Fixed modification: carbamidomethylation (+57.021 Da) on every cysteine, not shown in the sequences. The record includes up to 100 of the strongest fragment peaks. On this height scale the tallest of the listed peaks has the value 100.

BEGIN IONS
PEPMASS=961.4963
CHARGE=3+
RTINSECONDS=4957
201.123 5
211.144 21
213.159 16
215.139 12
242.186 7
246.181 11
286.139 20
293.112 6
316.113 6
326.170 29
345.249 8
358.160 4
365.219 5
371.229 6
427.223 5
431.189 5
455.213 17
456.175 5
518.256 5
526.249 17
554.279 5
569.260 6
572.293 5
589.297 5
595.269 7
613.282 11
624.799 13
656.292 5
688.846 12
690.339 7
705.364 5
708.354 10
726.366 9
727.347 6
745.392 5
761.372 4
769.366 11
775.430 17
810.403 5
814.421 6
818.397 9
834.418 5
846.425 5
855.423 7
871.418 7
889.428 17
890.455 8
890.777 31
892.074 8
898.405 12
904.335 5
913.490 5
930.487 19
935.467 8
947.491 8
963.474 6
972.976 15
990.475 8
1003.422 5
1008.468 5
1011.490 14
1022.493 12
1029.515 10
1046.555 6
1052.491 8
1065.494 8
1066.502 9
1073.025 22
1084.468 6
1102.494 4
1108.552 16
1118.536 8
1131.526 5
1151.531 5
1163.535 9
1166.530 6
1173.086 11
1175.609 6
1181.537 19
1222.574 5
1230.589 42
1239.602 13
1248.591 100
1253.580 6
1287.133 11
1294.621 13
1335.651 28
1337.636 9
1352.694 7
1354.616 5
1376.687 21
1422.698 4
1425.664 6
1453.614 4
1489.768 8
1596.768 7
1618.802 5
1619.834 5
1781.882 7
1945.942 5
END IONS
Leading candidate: LVPLDEASLYYEIKPESCPFADVVK
Posterior probability: 90%
Share of listed intensity explained: 50%; Backbone bonds with an ion: 19 of 24; Protein match: Isoleucine--tRNA ligase, cytoplasmic (100119155, A0A7M7GD49)
Peak assignments:
1248.591,y(11)
1230.589,y(21)^2+
326.170,int(PLD)
1335.651,y(23)^2+
1073.025,y(18)^2+
1376.687,y(12)
286.139,int(ADV)
526.249,int(PLDEA)
455.213,int(PLDE)
775.430,y(7)
213.159,b(2)
1108.552,y(19)^2+
972.976,y(16)^2+
624.799,y(11)^2+
688.846,y(12)^2+
1022.493,y(9)
1287.133,y(22)^2+
613.282,int(PLDEAS)
1173.086,y(20)^2+
246.181,y(2)
1029.515,y(17)^2+
345.249,y(3)
935.467,y(8)
1489.768,y(13)
1781.882,y(15)
371.229,int(EIK)
569.260,int(LYYE)
316.113,int(DEA)
1618.802,y(14)
745.392,y(13)^2+
1151.531,y(10)
431.189,int(PFAD)
456.175,int(YYE)
358.160,int(LDE)
Further peaks fit a co-eluting peptide: TLIDELEVIEGM[+15.9949]KFDR (2+, m/z 962.50): b(2) 215.139, b(5) 572.293, y(6) 769.366, b(7) 814.421, y(7) 898.405, b(8) 913.490, y(8) 1011.490, y(10) 1239.602, y(11) 1352.694

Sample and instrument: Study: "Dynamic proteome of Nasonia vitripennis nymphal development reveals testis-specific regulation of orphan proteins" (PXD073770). Sampled organism(s): Nasonia vitripennis. Enzyme used for proteolysis: trypsin. Recorded on Q Exactive HF.